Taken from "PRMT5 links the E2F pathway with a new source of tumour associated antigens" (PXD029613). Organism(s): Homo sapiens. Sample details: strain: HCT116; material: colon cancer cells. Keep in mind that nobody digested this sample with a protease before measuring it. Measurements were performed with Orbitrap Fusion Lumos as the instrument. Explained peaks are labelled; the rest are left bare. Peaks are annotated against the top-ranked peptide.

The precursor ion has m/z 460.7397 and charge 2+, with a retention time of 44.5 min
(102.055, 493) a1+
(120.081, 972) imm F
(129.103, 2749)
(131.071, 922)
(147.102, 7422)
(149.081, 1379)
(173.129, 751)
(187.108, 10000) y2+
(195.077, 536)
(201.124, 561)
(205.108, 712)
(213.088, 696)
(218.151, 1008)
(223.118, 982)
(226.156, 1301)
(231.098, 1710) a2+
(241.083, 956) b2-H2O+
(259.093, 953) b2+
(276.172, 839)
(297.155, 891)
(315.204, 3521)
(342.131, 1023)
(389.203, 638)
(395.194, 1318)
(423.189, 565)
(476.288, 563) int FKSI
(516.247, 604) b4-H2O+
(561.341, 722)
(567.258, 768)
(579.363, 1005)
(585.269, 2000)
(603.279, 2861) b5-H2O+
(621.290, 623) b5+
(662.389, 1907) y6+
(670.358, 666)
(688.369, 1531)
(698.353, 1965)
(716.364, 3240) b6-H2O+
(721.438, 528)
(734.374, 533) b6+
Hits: {"EEFKSIPA": 0.90}
Modifications: none; Chemical formula: C42H65N9O14; Monoisotopic mass: 919.4651 Da; Error: -0.3 ppm; Bond coverage: 3 of 7; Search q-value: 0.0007; Organism: Homo sapiens; Measured neutral mass: 919.465 Da; Residues whose order the peaks leave open: F3-S5, P7-A8